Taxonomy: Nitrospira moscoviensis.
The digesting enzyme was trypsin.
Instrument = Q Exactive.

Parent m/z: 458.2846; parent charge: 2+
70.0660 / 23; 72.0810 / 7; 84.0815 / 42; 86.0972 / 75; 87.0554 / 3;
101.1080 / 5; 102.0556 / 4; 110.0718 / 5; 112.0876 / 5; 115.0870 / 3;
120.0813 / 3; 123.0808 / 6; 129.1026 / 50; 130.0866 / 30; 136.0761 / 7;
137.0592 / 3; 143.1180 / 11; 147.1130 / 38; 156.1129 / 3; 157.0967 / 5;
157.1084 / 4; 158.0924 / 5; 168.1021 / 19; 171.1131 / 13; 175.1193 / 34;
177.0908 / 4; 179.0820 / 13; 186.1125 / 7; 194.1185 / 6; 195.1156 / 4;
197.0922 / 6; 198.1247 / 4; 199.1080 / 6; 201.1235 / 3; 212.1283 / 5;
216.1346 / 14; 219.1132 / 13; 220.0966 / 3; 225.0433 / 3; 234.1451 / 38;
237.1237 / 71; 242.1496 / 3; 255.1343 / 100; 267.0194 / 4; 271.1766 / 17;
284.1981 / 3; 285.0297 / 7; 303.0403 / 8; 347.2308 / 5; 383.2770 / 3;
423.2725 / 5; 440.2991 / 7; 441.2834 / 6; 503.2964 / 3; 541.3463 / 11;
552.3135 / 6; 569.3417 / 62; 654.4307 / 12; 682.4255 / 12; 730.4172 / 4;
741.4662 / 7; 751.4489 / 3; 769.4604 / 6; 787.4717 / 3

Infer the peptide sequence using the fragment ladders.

The precursor ion (m/z 458.2846, charge 2+) has a neutral mass of 914.555 Da.

The y series is read from the C-terminus and starts from water plus a proton (19.018):
y1 147.1130: +128.0952 = K
y2 234.1451: +87.0321 = S
y3 347.2308: +113.0857 = L/I
Subtracting the last y ion from MH+: 568.33 = an unassigned stretch

The b series goes from the N-terminus, and its starting value is a proton (1.007):
b(n) 383.2770: +382.2697 = an unassigned stretch
b(n) 440.2991: +57.0221 = G
b(n) 569.3417: +129.0426 = E
b(n) 682.4255: +113.0838 = L/I
b(n) 769.4604: +87.0349 = S
Subtracting water and the last b ion from MH+: 128.09 = K

Putting the steps together: {382.2697}GELSK. This is not a full sequence. L is written for L/I.

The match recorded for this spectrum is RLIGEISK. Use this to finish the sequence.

RLI weighs 382.269, for the gap of 382.2697.
Whole peptide: calculated 914.555 Da, measured 914.555.

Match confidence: almost certain
Matched peaks: y1 = 147.1130, y2 = 234.1451, y3 = 347.2308, b3 = 383.2770, b4 = 440.2991, b5 = 569.3417, b6 = 682.4255, b7 = 769.4604, y1-H2O = 129.1026, y1-NH3 = 130.0866, y2-H2O = 216.1346, b4-NH3 = 423.2725, b5-NH3 = 552.3135, b7-H2O = 751.4489, a5 = 541.3463, a6 = 654.4307, a7 = 741.4662, internal LIG = 284.1981, K-NH3 immonium = 84.0815, L/I immonium = 86.0972, K immonium = 101.1080, E immonium = 102.0556, R-NH3 immonium = 112.0876